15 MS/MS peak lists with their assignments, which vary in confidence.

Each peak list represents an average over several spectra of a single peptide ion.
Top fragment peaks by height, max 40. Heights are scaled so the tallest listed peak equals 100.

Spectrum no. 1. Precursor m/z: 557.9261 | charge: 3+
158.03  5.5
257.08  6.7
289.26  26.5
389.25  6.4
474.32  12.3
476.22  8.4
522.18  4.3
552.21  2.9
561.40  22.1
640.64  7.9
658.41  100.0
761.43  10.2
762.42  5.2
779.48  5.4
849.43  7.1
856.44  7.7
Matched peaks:
y4: 474.32
y5: 561.40
y6: 658.41
y1-NH3: 158.03
y7-H2O++: 389.25
b8-H3PO4: 779.48
precursor-H2O+++: 552.21
Best hit: GAFHSS[Phospho]PLHPSADIR
Posterior probability: 0.70
Runners-up: GAFHS[Phospho]SPLHPSADIR - 0.20

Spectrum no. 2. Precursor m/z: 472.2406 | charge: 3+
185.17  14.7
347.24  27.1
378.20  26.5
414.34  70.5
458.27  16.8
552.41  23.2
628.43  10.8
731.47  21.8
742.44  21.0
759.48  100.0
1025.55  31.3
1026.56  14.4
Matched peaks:
y7: 759.48
y9: 1025.55
y7-NH3: 742.44
a5: 628.43
y9 13C: 1026.56
Best hit: IYLHEEGVQGNR
Posterior probability: 0.60

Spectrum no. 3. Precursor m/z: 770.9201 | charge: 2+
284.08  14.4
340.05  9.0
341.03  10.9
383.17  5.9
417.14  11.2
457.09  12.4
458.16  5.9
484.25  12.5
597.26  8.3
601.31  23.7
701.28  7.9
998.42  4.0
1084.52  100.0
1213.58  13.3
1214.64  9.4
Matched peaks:
y4: 417.14
y6: 601.31
y11: 1084.52
y12: 1213.58
b6: 457.09
y12 13C: 1214.64
Best hit: GAGAAEPSTVVLAVNGK
Posterior probability: 0.90

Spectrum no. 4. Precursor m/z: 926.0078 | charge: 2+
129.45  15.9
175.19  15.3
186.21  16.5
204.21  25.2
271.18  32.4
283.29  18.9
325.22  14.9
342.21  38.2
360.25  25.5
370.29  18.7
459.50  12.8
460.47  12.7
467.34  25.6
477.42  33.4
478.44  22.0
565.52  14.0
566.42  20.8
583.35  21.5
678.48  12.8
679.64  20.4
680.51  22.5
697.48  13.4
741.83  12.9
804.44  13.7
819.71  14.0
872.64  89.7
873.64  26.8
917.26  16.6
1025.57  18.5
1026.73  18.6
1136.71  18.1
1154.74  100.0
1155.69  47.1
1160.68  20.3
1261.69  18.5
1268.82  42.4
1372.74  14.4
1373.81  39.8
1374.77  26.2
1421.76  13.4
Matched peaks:
y2: 204.21
y4: 360.25
y5: 459.50
y10: 872.64
y13: 1154.74
y14: 1268.82
y18++: 819.71
b4: 271.18
b5: 370.29
b7: 583.35
b8: 697.48
y13-H2O: 1136.71
b6-NH3: 467.34
b7-H2O: 565.52
b7-NH3: 566.42
b8-NH3: 680.51
a3 or y2-H2O: 186.21
y4-H2O or a5: 342.21
precursor-H2O++: 917.26
y10 13C: 873.64
y13 13C: 1155.69
Best hit: GGVGVNVNPGKPGGTTVGVGK
Posterior probability: 0.90

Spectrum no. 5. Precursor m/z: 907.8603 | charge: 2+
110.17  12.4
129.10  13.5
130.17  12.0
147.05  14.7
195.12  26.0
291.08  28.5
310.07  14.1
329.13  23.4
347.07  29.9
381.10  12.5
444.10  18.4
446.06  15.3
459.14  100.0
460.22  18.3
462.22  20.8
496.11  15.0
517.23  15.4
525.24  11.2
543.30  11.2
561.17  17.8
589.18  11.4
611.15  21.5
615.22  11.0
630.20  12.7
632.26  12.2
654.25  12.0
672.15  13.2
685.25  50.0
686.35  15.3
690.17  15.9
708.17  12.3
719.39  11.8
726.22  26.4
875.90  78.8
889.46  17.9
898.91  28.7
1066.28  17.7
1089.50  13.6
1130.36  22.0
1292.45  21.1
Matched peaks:
y1: 147.05
y3: 291.08
y5: 459.14
y7: 685.25
y11: 1089.50
b2: 195.12
b3: 310.07
b4: 381.10
b5: 496.11
b6: 611.15
b7: 726.22
b11: 1130.36
y1-H2O: 129.10
b7-H2O: 708.17
precursor-H2O++: 898.91
y5 13C: 460.22
y7 13C: 686.35
Best hit: HGDADDDAGM[Oxidation]EPEPAGSK
Posterior probability: 0.99

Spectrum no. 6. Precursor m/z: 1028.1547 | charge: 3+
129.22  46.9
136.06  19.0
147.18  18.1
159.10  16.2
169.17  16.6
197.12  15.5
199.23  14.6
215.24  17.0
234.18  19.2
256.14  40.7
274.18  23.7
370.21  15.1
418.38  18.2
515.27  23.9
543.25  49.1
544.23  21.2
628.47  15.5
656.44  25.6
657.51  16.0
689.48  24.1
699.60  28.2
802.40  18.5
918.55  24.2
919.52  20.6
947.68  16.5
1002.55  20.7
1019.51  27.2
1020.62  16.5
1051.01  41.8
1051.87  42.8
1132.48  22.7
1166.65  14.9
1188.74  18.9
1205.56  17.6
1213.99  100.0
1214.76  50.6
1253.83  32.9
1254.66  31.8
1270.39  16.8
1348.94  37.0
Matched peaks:
y1: 147.18
y2: 234.18
y4: 418.38
y7: 689.48
y10: 918.55
y11: 1019.51
y12: 1166.65
y13: 1253.83
y22++: 1132.48
y26++: 1348.94
b3: 274.18
y1-H2O: 129.22
y11-NH3: 1002.55
b3-H2O: 256.14
b11 or b23-H2O++: 1188.74
y11 13C: 1020.62
y13 13C: 1254.66
Best hit: GSEIGDFLTMHPGVN[Deamidated]C[Carbamidomethyl]ISFTGGDTGIAISK
Posterior probability: 0.90

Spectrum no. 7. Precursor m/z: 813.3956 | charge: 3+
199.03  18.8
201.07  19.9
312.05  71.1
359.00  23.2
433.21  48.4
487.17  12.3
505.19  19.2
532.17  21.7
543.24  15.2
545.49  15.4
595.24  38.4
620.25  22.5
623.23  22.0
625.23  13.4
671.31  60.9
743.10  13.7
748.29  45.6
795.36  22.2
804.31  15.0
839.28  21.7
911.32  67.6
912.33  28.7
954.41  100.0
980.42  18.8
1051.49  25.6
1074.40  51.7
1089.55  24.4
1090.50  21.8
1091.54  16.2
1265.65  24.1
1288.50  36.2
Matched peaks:
y4: 433.21
y5: 532.17
y7: 748.29
y8: 911.32
y9: 1074.40
y11: 1288.50
y13++: 743.10
b6: 671.31
b8: 839.28
b9: 954.41
b10: 1051.49
b12: 1265.65
y3-NH3: 359.00
y8 13C: 912.33
Best hit: KTAQLEPADPVDVYYESVGNDK
Posterior probability: 0.99

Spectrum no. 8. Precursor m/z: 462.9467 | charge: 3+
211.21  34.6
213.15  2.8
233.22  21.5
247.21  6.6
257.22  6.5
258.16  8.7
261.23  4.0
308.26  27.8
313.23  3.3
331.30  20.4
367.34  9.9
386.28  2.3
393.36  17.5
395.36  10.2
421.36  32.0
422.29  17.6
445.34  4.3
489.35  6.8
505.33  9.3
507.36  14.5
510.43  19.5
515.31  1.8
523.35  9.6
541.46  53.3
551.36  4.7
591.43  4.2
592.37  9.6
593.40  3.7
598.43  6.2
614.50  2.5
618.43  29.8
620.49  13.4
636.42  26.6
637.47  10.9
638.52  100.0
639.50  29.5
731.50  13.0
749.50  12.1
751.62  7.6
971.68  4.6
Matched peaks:
y3: 331.30
y5: 541.46
y6: 638.52
y7: 751.62
b2: 261.23
b5: 636.42
b6: 749.50
y3-H2O: 313.23
y5-H2O: 523.35
y9-H2O: 971.68
b5-H2O: 618.43
b6-H2O: 731.50
a2: 233.22
a4: 507.36
y6 13C: 639.50
Best hit: IFHHTLPPLIAK
Posterior probability: 0.99

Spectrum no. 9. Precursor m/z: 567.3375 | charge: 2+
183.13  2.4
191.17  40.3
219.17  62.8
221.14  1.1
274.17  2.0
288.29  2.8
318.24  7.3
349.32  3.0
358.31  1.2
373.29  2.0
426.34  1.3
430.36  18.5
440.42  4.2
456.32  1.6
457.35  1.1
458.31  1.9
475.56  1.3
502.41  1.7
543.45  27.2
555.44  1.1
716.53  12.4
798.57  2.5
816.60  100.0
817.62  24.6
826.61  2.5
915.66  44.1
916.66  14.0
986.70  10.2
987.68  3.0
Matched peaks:
y2: 288.29
y4: 430.36
y5: 543.45
y8: 816.60
y9: 915.66
y10: 986.70
b2: 219.17
b3: 318.24
y7-H2O++: 349.32
y8-H2O: 798.57
a2: 191.17
y8 13C: 817.62
y9 13C: 916.66
y10 13C: 987.68
Best hit: FAVTTALAALR
Posterior probability: 0.99

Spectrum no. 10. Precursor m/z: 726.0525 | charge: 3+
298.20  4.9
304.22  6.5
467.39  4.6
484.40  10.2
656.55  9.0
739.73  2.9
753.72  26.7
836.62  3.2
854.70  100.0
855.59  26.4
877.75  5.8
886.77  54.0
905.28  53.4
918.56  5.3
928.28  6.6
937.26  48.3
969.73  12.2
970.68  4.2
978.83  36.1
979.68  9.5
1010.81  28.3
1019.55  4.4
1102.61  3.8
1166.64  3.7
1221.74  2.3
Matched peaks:
y4: 484.40
y6: 656.55
y8: 854.70
y9: 969.73
y16++: 886.77
y17++: 937.26
y18++: 1010.81
b3: 304.22
y4-NH3: 467.39
y7-H2O: 739.73
y8-H2O: 836.62
y11-NH3: 1221.74
y16-H2O++: 877.75
y17-H2O++: 928.28
y8 13C: 855.59
y9 13C: 970.68
Best hit: GVFTSDM[Oxidation]ALIRDPTTAPIVR
Posterior probability: 0.90

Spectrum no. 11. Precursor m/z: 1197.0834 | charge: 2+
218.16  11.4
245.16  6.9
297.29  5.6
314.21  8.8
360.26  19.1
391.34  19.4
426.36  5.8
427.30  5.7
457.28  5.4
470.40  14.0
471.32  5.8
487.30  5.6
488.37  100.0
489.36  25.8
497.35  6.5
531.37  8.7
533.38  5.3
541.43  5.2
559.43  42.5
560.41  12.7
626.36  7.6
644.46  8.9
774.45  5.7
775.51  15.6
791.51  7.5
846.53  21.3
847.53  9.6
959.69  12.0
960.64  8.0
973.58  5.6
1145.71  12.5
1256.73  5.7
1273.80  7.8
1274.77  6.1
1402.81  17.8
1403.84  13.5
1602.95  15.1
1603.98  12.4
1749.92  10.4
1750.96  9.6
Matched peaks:
y3: 391.34
y4: 488.37
y5: 559.43
y7: 775.51
y8: 846.53
y9: 959.69
y10: 1145.71
y11: 1273.80
y12: 1402.81
y14: 1602.95
y15: 1749.92
b2: 218.16
b5: 531.37
b6: 644.46
b7: 791.51
y4-H2O: 470.40
y5-H2O: 541.43
y11-NH3: 1256.73
b6-H2O: 626.36
b7-NH3: 774.45
b9-H2O: 973.58
y4 13C: 489.36
y5 13C: 560.41
y8 13C: 847.53
y9 13C: 960.64
y11 13C: 1274.77
y12 13C: 1403.84
y14 13C: 1603.98
y15 13C: 1750.96
Best hit: GC[Carbamidomethyl]GQQLFTVEQWLATDAPPFK
Posterior probability: 0.99

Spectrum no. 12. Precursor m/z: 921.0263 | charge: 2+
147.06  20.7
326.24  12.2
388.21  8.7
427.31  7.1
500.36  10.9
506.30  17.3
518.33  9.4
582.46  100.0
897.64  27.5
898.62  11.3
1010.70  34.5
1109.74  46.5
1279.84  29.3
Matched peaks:
y1: 147.06
y5: 582.46
y8: 897.64
y9: 1010.70
y9++: 506.30
y10: 1109.74
y12: 1279.84
b3-H2O: 326.24
y8 13C: 898.62
Best hit: ITEM[Oxidation]AGIVLSLDPKPIK
Posterior probability: 0.90

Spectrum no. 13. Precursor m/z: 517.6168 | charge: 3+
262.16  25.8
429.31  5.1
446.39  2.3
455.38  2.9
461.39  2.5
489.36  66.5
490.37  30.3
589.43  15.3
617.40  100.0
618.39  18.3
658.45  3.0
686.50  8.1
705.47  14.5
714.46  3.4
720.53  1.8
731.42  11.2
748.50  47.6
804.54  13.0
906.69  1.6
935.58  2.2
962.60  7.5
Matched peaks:
y2: 262.16
y4: 489.36
y5: 617.40
y6: 748.50
y8: 962.60
b5: 589.43
y6-NH3: 731.42
b6-H2O: 686.50
y5 13C: 618.39
Best hit: KFTIVDVMQNISR
Posterior probability: 0.99

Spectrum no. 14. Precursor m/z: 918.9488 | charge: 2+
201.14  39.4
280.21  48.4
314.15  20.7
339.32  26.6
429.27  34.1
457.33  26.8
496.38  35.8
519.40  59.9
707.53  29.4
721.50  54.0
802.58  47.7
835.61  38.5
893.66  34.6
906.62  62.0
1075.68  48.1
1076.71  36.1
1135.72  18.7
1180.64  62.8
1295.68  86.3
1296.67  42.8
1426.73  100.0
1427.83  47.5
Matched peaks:
y5: 519.40
y8: 802.58
y11: 1180.64
y12: 1295.68
y13: 1426.73
y12 13C: 1296.67
y13 13C: 1427.83
Best hit: IPTVMDC[Carbamidomethyl]SMVLALSDGK
Posterior probability: 0.90

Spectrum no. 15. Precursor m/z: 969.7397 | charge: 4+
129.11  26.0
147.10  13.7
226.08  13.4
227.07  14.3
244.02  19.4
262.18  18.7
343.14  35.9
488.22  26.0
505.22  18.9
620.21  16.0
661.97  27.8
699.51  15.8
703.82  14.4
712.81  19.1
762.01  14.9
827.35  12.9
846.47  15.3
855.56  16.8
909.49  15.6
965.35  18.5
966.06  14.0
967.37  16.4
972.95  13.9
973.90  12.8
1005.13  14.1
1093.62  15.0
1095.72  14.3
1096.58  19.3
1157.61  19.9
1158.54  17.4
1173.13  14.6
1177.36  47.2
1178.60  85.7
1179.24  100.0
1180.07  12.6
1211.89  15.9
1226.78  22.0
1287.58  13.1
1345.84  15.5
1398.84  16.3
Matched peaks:
y1: 147.10
y2: 262.18
y4: 505.22
y5: 620.21
y7: 846.47
y19++: 1095.72
y20++: 1177.36
y21++: 1226.78
y23++: 1345.84
y30+++: 1178.60
y31+++: 1211.89
b3: 343.14
b11: 1287.58
b12++: 712.81
y1-H2O: 129.11
y4-NH3: 488.22
b2-H2O: 226.08
b2-NH3: 227.07
b2 or y2-H2O: 244.02
precursor-H2O++++: 965.35
Best hit: KDVPC[Carbamidomethyl]ETDQLTHVYTLIIRPDATYSILIDNEDK
Posterior probability: 0.90

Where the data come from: The biological source of the sample is Zea mays. The peptide ions were fragmented by HCD. Fragments were measured at unit resolution, so match them within 0.5 m/z.